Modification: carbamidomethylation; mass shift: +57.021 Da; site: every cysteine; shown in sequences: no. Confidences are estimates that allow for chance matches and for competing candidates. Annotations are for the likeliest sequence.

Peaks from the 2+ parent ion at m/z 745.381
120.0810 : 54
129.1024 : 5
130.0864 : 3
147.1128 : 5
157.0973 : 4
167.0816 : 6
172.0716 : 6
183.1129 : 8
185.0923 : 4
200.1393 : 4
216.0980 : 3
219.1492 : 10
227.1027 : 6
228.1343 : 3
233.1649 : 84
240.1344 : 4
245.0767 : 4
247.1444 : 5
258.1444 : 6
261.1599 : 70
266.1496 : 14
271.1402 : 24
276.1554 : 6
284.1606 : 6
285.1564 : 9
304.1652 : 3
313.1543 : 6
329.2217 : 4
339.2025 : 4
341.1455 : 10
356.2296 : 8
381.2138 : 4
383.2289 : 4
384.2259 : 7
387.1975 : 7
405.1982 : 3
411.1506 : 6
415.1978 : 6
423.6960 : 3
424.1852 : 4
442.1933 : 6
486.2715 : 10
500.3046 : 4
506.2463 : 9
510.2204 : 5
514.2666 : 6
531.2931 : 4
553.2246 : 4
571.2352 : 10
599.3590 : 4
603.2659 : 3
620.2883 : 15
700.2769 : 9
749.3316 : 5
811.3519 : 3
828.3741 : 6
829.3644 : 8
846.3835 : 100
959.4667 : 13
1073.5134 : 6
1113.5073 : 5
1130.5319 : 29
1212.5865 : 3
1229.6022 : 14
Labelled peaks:
- 147.1128: y1
- 276.1554: y2
- 405.1982: y3
- 506.2463: y4
- 620.2883: y5
- 749.3316: y6
- 846.3835: y7
- 423.6960: y7^2
- 959.4667: y8
- 1073.5134: y9
- 1130.5319: y10
- 1229.6022: y11
- 261.1599: b2
- 531.2931: b5
- 129.1024: y1-18
- 130.0864: y1-17
- 258.1444: y2-18
- 603.2659: y5-17
- 828.3741: y7-18
- 829.3644: y7-17
- 1113.5073: y10-17
- 514.2666: b5-17
- 233.1649: a2
- 157.0973: int. VG
- 172.0716: int. GN
- 200.1393: int. NL-28
- 216.0980: int. NT
- 219.1492: int. FV-28
- 227.1027: int. PE
- 228.1343: int. NL
- 247.1444: int. FV
- 271.1402: int. VGN
- 285.1564: int. GNL
- 304.1652: int. FVG
- 341.1455: int. PEN
- 384.2259: int. VGNL
- 442.1933: int. PENT
- 571.2352: int. PENTE
- 700.2769: int. PENTEE
- 120.0810: immonium F
Hits:
  LFVGNLPENTEEK [firm, 99%]
Mods: none
Molecular formula: C66H104N16O23
Calculated monoisotopic mass: 1488.7460 Da
Share of listed intensity explained: 82%
Bonds covered: 11 of 12
Observed mass: 1488.747 Da

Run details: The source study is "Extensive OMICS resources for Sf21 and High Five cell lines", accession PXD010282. Organisms in this study: Spodoptera frugiperda and Trichoplusia ni. Sample conditions: strain: Sf21; material: cells; extract: tryptic peptides, high pH reversed-phase prefractionated; method: MaxQuant Andromeda peak list, HCD FTMS. Protease for the digest: trypsin. The peak lists were processed by MaxQuant, which moves fragments of known charge to their 1+ m/z.